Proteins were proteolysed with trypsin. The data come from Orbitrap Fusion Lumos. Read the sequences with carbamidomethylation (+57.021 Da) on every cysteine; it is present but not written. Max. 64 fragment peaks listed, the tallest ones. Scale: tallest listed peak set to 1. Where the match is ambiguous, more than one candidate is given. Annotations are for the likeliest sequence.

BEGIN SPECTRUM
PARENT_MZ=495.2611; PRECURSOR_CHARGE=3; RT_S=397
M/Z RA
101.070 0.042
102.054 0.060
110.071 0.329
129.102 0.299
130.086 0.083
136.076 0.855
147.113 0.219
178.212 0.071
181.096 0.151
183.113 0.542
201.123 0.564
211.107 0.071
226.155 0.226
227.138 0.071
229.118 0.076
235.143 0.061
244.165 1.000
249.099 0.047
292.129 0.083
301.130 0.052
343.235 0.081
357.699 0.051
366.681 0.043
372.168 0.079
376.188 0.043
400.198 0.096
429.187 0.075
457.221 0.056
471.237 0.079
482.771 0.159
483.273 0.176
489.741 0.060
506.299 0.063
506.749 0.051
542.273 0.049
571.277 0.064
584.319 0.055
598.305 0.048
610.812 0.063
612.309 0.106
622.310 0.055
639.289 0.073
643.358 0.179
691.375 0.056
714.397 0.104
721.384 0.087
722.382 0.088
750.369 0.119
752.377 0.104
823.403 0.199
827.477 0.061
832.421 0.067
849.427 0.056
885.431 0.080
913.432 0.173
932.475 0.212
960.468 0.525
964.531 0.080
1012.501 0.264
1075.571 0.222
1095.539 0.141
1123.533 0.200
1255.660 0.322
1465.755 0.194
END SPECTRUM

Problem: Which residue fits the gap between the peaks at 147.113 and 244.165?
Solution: The difference is 97.052, which corresponds to proline (P), residue mass 97.053.

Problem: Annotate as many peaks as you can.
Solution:
  147.113 y(1)
  244.165 y(2)
  343.235 y(3)
  506.299 y(4)
  643.358 y(5)
  714.397 y(6)
  357.699 y(6)++
  827.477 y(7)
  964.531 y(8)
  482.771 y(8)++
  1255.660 y(10)
  229.118 b(2)
  489.741 b(8)++
  571.277 b(9)++
  129.102 y(1)-H2O
  130.086 y(1)-NH3
  226.155 y(2)-H2O
  227.138 y(2)-NH3
  1075.571 y(9)-NH3
  211.107 b(2)-H2O
  639.289 b(5)-H2O
  752.377 b(6)-H2O
  823.403 b(7)-H2O
  960.468 b(8)-H2O
  1123.533 b(9)-H2O
  102.054 a(1)
  201.123 a(2)
  292.129 int YQ
  301.130 int HY
  372.168 int AHY
  400.198 int HYV
  429.187 int YQH
  471.237 int AHYV
  542.273 int YQHL
  101.070 immonium Q
  110.071 immonium H
  136.076 immonium Y
  483.273 y(8)++ iso1

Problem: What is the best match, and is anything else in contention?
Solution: EVYQHLAHYVPK (99%)